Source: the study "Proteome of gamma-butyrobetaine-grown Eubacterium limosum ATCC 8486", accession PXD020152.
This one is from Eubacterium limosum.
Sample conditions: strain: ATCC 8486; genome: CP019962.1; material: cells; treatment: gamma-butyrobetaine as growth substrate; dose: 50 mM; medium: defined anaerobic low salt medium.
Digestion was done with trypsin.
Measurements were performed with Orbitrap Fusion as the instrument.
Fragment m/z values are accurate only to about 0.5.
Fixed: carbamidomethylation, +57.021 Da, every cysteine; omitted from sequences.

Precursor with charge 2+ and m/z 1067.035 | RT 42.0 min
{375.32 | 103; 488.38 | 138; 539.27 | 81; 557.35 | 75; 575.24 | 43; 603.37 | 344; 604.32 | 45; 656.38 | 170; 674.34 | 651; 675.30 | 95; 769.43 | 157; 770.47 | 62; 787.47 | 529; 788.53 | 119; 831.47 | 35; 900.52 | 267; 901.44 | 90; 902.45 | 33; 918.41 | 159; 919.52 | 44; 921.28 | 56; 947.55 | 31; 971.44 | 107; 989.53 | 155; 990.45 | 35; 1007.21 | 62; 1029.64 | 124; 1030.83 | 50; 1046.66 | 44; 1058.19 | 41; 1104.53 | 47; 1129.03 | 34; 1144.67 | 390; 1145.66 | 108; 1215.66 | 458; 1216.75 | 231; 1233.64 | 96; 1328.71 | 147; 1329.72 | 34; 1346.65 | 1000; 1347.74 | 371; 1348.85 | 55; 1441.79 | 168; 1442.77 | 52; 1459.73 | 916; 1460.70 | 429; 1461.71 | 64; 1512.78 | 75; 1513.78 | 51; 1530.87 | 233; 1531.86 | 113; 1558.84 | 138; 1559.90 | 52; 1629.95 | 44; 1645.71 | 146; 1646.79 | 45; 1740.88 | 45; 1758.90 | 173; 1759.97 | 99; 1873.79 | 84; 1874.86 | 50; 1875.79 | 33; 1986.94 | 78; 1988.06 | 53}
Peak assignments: 375.32 [y3 +DLK], 488.38 [y4 +L], 603.37 [y5 +D], 787.47 [y7 +IA], 1029.64 [y9 +EL], 1144.67 [y10 +D], 1215.66 [y11 +A], 1558.84 [y14 +VIM], 1629.95 [y15 +A], 575.24 [b6], 918.41 [b9 +VIM], 989.53 [b10 +A], 1104.53 [b11 +D], 1233.64 [b12 +E], 1530.87 [b15 +LIA], 1645.71 [b16 +D], 1758.90 [b17 +L], 1873.79 [b18 +D], 1986.94 [b19 +L], 557.35 [b6-18], 971.44 [b10-18], 1512.78 [b15-18], 1740.88 [b17-18], 656.38 [y6-18 or b7-18], 674.34 [b7 or y6], 769.43 [b8-18 or y7-18], 900.52 [y8 or b9-18], 1328.71 [y12-18 or b13-18], 1346.65 [y12 or b13], 1441.79 [y13-18 or b14-18], 1459.73 [y13 or b14], 1058.19 [p-18^2+], 604.32 [y5 iso1], 788.53 [y7 iso1], 919.52 [b9 iso1], 990.45 [b10 iso1], 1030.83 [y9 iso1], 1145.66 [y10 iso1], 1216.75 [y11 iso1], 1531.86 [b15 iso1], 1559.90 [y14 iso1], 1646.79 [b16 iso1], 1759.97 [b17 iso1], 1874.86 [b18 iso1], 1988.06 [b19 iso1]
Plausible peptides:
1. SADETAVIMADELIADLDLK	confident, 99%
Mods: none
Molecular formula: C91H153N21O35S
Bonds covered: 12 of 19
Stretches of unproven order: S1-T5, V7-M9, I14-A15